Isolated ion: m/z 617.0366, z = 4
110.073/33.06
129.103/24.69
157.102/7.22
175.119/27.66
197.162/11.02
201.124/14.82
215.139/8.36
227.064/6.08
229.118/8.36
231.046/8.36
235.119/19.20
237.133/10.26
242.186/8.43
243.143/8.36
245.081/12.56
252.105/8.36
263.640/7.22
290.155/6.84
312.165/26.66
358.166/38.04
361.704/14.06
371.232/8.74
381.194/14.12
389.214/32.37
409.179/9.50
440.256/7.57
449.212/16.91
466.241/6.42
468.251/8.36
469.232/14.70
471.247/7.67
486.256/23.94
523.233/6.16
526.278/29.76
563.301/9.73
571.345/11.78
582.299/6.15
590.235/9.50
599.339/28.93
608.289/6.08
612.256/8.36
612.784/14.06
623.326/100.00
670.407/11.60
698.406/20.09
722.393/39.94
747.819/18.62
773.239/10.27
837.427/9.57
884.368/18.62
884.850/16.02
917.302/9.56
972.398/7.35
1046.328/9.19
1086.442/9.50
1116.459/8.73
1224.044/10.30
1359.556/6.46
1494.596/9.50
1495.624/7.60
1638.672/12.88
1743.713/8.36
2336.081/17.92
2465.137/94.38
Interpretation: KLEDIVPSSHNC(gsh)DVPHVDR (0.85); alternatively another sequence or form (0.15)
Monoisotopic mass: 2464.1111 Da | Mass error: +2.5 ppm | Matched intensity: 54% | Precursor neutral mass: 2464.117 Da | Residues the ladder does not order: K1-L2, P7-H10, N11-C12, V17-D18
Ion assignments:
110.073/33.06 [imm. H]
129.103/24.69 [?]
157.102/7.22 [?]
175.119/27.66 [y1]
197.162/11.02 [?]
201.124/14.82 [internal DI-CO]
215.139/8.36 [?]
227.064/6.08 [?]
229.118/8.36 [internal DI]
231.046/8.36 [?]
235.119/19.20 [b4-NH3++]
237.133/10.26 [internal HV]
242.186/8.43 [b2]
243.143/8.36 [?]
245.081/12.56 [?]
252.105/8.36 [?]
263.640/7.22 [y4++]
290.155/6.84 [?]
312.165/26.66 [y5++]
358.166/38.04 [?]
361.704/14.06 [y6++]
371.232/8.74 [b3]
381.194/14.12 [?]
389.214/32.37 [y3]
409.179/9.50 [?]
440.256/7.57 [?]
449.212/16.91 [internal DVPH]
466.241/6.42 [?]
468.251/8.36 [b4-H2O]
469.232/14.70 [b4-NH3]
471.247/7.67 [internal LEDI]
486.256/23.94 [b4]
523.233/6.16 [?]
526.278/29.76 [y4]
563.301/9.73 [?]
571.345/11.78 [a5]
582.299/6.15 [?]
590.235/9.50 [?]
599.339/28.93 [b5]
608.289/6.08 [?]
612.256/8.36 [?]
612.784/14.06 [precursor-NH3++++]
623.326/100.00 [y5]
670.407/11.60 [?]
698.406/20.09 [b6]
722.393/39.94 [y6]
747.819/18.62 [?]
773.239/10.27 [?]
837.427/9.57 [y7]
884.368/18.62 [y13++]
884.850/16.02 [?]
917.302/9.56 [?]
972.398/7.35 [?]
1046.328/9.19 [?]
1086.442/9.50 [?]
1116.459/8.73 [?]
1224.044/10.30 [?]
1359.556/6.46 [y9]
1494.596/9.50 [?]
1495.624/7.60 [?]
1638.672/12.88 [?]
1743.713/8.36 [b13]
2336.081/17.92 [?]
2465.137/94.38 [?]

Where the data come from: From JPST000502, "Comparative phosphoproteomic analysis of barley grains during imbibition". The study asks how after-ripening, which reduces grain dormancy, changes phosphosignaling in barley embryos during water imbibition. Freshly harvested and after-ripened half-grains were imbibed for 0, 1, 3 and 10 h, and the phosphoproteomes of the dissected embryos were compared. Embryos from imbibed half-grains were extracted in 8 M urea, digested with Lys-C and trypsin, and SDB-XC desalted. Phosphopeptides were enriched by HAMMOC titania tips and analysed by LC-MS/MS on a TripleTOF 5600. Conditions of this sample: organism: Hordeum vulgare; strain: Golden Promise; material: embryo; extract: phosphopeptide enrichment (HAMMOC, titania). The digesting enzyme was trypsin. Spectrometer: TripleTOF 5600.